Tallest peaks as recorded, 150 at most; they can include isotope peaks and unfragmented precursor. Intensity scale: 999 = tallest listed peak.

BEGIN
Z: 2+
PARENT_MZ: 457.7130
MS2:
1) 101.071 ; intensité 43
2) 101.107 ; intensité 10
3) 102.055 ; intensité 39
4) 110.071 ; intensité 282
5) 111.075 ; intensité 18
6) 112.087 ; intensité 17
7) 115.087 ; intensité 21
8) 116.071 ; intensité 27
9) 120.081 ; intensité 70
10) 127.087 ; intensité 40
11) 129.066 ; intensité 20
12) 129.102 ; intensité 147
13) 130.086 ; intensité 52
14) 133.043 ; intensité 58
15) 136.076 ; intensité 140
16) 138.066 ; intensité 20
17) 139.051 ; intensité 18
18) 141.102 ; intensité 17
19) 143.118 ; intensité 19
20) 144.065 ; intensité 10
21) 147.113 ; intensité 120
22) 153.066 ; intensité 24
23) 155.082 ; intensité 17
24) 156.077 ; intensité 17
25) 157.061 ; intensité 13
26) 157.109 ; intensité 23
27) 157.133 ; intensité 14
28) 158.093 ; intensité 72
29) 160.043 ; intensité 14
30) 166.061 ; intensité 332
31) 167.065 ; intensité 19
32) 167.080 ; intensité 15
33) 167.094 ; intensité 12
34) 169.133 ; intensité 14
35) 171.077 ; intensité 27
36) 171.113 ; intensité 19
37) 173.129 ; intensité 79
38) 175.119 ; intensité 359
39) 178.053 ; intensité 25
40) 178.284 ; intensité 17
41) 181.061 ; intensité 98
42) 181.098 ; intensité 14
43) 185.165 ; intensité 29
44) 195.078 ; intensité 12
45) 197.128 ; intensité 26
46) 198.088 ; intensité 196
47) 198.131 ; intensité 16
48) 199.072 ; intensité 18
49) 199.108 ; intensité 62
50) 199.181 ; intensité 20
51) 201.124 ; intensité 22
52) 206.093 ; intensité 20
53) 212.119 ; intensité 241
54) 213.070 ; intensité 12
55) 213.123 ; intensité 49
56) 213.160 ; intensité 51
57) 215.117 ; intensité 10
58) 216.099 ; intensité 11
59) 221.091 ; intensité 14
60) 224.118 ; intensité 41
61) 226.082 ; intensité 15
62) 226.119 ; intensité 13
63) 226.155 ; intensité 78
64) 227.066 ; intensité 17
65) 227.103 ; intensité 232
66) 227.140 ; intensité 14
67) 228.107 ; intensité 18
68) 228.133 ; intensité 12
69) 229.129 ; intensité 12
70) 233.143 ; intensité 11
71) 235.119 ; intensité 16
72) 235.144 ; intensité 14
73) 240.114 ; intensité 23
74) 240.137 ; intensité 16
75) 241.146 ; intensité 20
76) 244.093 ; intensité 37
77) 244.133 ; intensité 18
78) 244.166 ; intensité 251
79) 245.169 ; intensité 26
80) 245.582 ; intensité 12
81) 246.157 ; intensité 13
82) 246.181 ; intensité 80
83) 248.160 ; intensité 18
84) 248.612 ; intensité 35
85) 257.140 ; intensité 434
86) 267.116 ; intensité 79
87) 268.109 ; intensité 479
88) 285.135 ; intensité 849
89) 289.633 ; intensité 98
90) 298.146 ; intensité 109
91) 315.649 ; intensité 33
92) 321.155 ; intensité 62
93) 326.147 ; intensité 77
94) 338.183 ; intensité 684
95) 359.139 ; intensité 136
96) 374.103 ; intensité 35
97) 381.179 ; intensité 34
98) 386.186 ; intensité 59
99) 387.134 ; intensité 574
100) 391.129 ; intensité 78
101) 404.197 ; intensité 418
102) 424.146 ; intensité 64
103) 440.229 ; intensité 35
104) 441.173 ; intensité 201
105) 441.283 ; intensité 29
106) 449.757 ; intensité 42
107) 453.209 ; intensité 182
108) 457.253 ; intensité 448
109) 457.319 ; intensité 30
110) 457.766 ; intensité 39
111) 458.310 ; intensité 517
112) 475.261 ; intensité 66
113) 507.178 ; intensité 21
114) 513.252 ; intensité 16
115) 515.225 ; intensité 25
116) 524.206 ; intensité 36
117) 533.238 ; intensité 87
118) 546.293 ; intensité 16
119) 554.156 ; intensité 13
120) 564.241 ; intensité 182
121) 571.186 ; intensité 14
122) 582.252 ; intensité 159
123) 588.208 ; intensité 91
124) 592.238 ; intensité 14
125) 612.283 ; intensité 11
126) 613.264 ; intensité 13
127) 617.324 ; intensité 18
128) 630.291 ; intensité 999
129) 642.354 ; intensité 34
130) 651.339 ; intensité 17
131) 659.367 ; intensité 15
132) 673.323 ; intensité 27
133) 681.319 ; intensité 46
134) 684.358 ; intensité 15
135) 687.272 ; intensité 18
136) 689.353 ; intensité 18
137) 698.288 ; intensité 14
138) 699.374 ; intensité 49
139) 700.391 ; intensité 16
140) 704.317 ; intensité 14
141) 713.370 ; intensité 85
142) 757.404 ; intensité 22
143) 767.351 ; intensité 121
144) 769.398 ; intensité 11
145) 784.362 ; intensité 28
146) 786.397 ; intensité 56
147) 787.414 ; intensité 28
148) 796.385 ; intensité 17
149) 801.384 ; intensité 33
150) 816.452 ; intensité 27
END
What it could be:
* FHPEC(cam)PK, probability 99%
Modified residues: carbamidomethylation on C5 | Theoretical neutral mass: 913.4116 Da | Mass error: -0.2 ppm | Backbone bonds with an ion: 6 of 6 | From protein: U3 small nucleolar RNA-associated protein 6 homolog (Utp6, Q8VCY6) | Position in protein: 171-177 | Species: Mus musculus | Order taken from the database: none
Peak assignments:
101.107	imm(K)
102.055	imm(E)
110.071	imm(H)
111.075	imm(H) 13C
120.081	imm(F)
129.102	y1-H2O
130.086	y1-NH3
133.043	imm(C(cam))
147.113	y1
226.155	y2-H2O
227.140	y2-NH3
244.166	y2
245.169	y2 13C
257.140	a2
285.135	b2
315.649	y5++
386.186	y3-H2O
387.134	internal-PEC(cam)
404.197	y3
515.225	y4-H2O
533.238	y4
612.283	y5-H2O
613.264	y5-NH3
630.291	y5
767.351	y6

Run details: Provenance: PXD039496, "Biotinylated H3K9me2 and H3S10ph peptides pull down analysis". Sample: Mus musculus. Recorded for this sample: strain: EGFP-SSC cell line; material: spermatogonial stem cell lysate; treatment: H3S10ph peptide bait; time: 48 h differentiation co-culture; extract: biotin-streptavidin peptide pull-down, on-bead digest. Proteins were cut into peptides with trypsin. Data were collected on Orbitrap Fusion Lumos. The peak lists were processed by MaxQuant, which moves fragments of known charge to their 1+ m/z.